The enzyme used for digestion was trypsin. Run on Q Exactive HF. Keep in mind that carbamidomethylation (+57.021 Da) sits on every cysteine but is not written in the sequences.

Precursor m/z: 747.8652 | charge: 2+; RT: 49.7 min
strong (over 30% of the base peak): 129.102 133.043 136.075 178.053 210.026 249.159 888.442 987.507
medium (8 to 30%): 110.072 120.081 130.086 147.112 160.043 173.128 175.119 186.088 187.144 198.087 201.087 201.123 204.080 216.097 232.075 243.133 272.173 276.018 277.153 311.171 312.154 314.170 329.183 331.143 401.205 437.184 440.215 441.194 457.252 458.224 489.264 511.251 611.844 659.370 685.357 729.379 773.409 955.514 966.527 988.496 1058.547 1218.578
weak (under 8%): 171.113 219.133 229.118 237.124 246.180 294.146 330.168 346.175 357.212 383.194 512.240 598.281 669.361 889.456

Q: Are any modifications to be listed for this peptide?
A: No, none.

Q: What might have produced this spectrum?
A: YLCAVDNGIDQVK [99%]

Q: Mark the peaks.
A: y1-H2O (129.102) | y1-NH3 (130.086) | imm C(cam) (133.043) | imm Y (136.075) | y1 (147.112) | y2 (246.180) | a2 (249.159) | b2 (277.153) | internal CAV (331.143) | y3-NH3 (357.212) | b3 (437.184) | y4 (489.264) | y6 (659.370) | y7 (773.409) | y8 (888.442) | y9 (987.507) | y10 (1058.547) | y11 (1218.578)

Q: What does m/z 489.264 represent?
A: Ion y4 is the peak at m/z 489.264: the last 4 residues (DQVK), charge 1+.

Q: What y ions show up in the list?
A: y1, y2, y4, y6, y7, y8, y9, y10 and y11.

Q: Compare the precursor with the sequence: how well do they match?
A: m/z calculated: 747.8665. Resulting error: -1.7 ppm.

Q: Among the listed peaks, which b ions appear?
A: b2 and b3.